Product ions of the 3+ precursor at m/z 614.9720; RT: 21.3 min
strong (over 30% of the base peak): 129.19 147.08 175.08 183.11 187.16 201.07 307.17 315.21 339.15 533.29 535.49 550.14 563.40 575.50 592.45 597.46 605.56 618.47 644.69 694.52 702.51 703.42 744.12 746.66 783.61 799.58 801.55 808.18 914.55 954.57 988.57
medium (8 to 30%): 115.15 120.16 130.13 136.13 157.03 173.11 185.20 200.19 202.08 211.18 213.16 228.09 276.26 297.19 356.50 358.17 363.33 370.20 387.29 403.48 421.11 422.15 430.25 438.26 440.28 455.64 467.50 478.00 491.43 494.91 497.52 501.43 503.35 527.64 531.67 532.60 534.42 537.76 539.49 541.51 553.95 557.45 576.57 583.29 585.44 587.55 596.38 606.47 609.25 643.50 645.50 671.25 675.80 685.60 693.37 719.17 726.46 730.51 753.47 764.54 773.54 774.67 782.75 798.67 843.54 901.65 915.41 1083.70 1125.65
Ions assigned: y1 +K at 147.08 | y2 +C(+57.02) at 307.17 | y4 +LI at 533.29 | y5 +C(+57.02) at 693.37 | y6 +A at 764.54 | y8 +SH at 988.57 | y8^2 at 494.91 | y9 +H at 1125.65 | y9^2 at 563.40 | y10^2 +Y at 644.69 | y11^2 +V at 694.52 | y12^2 +V at 744.12 | y13^2 +Q at 808.18 | y1-H2O at 129.19 | b3-H2O at 339.15 | b4-H2O at 438.26 | a2 at 201.07 | precursor-H2O^3 at 609.25 | imm Y at 136.13 | y4 13C at 534.42
Proposed peptides:
1. EVQVVYHSHAC(+57.02)LIC(+57.02)K (99%)
Modifications: carbamidomethylation on C11 and carbamidomethylation on C14
Calculated mass: 1841.8917 Da
Matched intensity: 29%
Protein: ATP phosphoribosyltransferase (hisG, P57200)
Precursor neutral mass: 1841.894 Da

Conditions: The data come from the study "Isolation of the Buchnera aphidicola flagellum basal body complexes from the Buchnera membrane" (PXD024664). Species sampled: Buchnera aphidicola str. APS (Acyrthosiphon pisum). Digested with trypsin. Note that the instrument was Orbitrap Fusion. Low-resolution MS/MS; allow 0.5 m/z on fragment masses.